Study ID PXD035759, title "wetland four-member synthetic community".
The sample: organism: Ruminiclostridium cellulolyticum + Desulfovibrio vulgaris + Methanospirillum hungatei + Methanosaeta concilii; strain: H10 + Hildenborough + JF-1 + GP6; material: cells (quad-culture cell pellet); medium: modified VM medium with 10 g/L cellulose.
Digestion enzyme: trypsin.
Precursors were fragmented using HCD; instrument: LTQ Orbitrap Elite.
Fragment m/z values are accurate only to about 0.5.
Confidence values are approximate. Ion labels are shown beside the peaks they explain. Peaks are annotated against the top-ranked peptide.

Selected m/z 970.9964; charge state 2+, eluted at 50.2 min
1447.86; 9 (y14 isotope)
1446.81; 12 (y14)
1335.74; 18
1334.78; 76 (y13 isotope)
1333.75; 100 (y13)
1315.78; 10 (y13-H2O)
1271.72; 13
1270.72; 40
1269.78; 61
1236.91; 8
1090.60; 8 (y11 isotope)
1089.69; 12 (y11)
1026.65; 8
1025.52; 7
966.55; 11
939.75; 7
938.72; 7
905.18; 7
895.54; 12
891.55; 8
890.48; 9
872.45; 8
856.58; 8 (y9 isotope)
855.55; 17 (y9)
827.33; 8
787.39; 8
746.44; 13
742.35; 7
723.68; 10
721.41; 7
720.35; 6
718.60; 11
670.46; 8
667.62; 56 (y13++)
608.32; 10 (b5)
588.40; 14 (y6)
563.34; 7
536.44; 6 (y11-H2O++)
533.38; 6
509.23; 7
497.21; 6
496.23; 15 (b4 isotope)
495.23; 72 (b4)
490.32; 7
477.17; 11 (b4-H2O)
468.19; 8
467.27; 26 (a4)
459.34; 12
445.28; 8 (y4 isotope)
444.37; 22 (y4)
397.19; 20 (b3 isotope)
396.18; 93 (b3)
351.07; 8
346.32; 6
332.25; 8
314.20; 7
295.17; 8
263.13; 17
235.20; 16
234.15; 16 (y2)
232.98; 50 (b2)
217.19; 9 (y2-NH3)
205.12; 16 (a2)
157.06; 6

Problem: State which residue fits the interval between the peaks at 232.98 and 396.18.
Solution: Spacing 163.20 -> tyrosine (Y), residue mass 163.06.

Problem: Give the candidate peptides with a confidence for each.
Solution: TMYVIPFSM(+15.99)GPIGSPISK
Estimated confidence: confident, 99%

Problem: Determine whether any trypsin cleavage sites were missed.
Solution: It has none.

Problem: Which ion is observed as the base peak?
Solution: m/z: 1333.75 | Ion: y13 | Description: the last 13 residues (PFSMGPIGSPISK), charge 1+

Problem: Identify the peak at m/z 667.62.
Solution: m/z 667.62 = y13++; the last 13 residues (PFSMGPIGSPISK), charge 2+.

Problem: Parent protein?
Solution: Phosphoenolpyruvate carboxykinase [GTP] (pckG, B8I519, Ruminiclostridium cellulolyticum), residues 112 to 129.